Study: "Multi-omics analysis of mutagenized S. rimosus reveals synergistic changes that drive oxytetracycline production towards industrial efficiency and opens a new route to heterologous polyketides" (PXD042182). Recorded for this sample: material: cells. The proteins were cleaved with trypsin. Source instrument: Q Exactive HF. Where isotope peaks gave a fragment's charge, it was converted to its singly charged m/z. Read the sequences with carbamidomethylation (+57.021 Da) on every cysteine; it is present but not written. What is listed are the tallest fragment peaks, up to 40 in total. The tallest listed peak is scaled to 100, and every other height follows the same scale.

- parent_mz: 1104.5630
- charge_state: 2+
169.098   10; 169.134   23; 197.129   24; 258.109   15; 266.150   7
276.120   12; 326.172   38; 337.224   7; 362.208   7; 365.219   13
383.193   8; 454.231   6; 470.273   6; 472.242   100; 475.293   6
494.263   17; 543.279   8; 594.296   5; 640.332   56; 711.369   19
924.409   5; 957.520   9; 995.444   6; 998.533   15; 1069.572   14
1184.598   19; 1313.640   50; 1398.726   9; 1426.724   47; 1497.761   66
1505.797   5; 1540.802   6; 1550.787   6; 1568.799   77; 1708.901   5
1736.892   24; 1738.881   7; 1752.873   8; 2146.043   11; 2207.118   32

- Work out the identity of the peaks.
  169.098 [int AP], 169.134 [int PV-CO], 197.129 [int PV], 258.109 [y3-H2O], 266.150 [int PAP], 276.120 [y3], 326.172 [int PVE], 362.208 [b3], 365.219 [int PAPV], 383.193 [int PVEG], 454.231 [y5-H2O], 472.242 [y5], 475.293 [b4], 494.263 [int PAPVE], 543.279 [y6], 640.332 [y7], 711.369 [y8], 998.533 [b9], 1069.572 [b10], 1184.598 [b11], 1313.640 [b12], 1398.726 [a13], 1426.724 [b13], 1497.761 [b14], 1540.802 [a15], 1550.787 [b15-H2O], 1568.799 [b15], 1708.901 [a17], 1736.892 [b17]

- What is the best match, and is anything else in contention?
  1. VVYLVTGEHADEIAAPAPVEGA (99%)